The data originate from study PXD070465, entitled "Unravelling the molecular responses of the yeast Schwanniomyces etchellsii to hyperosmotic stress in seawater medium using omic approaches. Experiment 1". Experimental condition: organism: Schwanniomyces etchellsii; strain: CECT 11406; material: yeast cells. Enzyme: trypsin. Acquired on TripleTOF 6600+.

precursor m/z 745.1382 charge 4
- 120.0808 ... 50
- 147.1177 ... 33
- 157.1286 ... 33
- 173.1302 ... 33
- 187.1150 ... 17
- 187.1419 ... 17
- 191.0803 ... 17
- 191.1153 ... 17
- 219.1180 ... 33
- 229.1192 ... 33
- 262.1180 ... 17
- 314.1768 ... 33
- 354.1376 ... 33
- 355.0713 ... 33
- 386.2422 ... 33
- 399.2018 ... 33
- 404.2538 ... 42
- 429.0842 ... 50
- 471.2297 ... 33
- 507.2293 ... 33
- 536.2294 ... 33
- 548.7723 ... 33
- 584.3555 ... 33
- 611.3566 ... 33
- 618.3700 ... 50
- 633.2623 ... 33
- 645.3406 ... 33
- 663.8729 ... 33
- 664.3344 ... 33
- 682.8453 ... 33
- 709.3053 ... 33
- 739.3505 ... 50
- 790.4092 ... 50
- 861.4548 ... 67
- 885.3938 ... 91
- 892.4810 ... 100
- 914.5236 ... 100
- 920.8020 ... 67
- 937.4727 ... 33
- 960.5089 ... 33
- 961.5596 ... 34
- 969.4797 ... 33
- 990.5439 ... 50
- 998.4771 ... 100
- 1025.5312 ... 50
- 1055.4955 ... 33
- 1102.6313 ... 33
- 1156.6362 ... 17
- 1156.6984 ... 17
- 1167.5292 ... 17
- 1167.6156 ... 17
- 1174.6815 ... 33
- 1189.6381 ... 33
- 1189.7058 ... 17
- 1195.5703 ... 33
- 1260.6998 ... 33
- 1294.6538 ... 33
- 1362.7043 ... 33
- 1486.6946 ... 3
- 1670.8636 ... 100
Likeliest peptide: FAMEYKDLPVLGWTHFQPAQLTTVGK
Confidence in the match: 90%
Competing matches: none in contention
PTMs: none
Elemental formula: C140H209N33O37S
Calculated monoisotopic mass: 2976.5208 Da
Precursor error: +1.0 ppm
Explained intensity: 37%
Bonds covered: 10 of 25
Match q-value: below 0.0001
Measured neutral mass: 2976.524 Da
Order not fixed by the main ion series: F1-D7, P9-V10, W13-T14, F16-Q17, P18-Q20, L21-T22, T23-K26
Peak assignments:
mz,ion
914.52,y9+
892.48,y16++
998.48,b8+
1670.86,y15+
885.39,b7+
120.08,F immonium
618.37,y6+
990.54,y18++
404.25,y4+
386.24,y4-H2O+
645.34,b11-H2O++
663.87,y12++
682.85,b12++
1189.64,y11+
191.12,a2+